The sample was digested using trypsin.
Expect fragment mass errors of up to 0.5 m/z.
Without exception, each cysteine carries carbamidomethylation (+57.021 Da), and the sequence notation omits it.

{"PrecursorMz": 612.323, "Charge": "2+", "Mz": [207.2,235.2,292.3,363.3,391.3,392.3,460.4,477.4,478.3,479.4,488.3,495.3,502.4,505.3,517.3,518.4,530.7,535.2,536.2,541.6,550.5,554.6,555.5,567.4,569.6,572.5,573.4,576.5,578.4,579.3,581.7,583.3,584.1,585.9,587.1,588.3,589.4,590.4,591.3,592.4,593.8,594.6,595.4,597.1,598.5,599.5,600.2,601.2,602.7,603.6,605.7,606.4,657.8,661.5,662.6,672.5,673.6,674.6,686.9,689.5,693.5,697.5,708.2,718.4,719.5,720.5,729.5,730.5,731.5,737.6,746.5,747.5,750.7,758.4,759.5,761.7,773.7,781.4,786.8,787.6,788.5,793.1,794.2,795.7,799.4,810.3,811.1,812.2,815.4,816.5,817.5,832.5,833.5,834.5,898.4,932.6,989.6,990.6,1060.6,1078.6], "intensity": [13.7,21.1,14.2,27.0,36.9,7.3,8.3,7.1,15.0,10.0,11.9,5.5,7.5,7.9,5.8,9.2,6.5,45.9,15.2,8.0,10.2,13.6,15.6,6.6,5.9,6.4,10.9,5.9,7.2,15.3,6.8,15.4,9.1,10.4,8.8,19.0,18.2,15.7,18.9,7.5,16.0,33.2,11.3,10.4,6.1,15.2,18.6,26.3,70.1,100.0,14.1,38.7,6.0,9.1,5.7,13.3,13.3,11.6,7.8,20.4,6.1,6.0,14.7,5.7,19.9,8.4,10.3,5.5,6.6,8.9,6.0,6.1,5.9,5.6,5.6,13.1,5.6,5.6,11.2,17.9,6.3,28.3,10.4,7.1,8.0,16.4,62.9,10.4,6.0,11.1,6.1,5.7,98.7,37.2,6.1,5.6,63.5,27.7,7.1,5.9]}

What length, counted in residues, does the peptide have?
The peptide is 12 residues long.

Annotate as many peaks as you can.
a2 = 207.2, b2 = 235.2, b3 = 292.3, a4 = 363.3, y3 or b4 = 391.3, y4-H2O = 460.4, a5 = 477.4, y4 = 478.3, b5-NH3 = 488.3, y10++ = 495.3, b5 = 505.3, y5-H2O = 517.3, y5 = 535.2, y5 iso1 = 536.2, precursor-H2O++ = 603.6, y6 = 606.4, b7 = 689.5, y7 = 719.5, y7 iso1 = 720.5, b8-NH3 = 729.5, b8-NH3 iso1 = 730.5, b8 = 746.5, b9-NH3 or y8-NH3 = 816.5, y8 = 833.5, y8 iso1 = 834.5, y9 = 932.6, y10 = 989.6, y10 iso1 = 990.6

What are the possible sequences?
YAGVNIAGSPFK (99%)

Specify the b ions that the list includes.
b2, b3, b5, b7 and b8.

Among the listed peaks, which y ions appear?
y4, y5, y6, y7, y8, y9 and y10.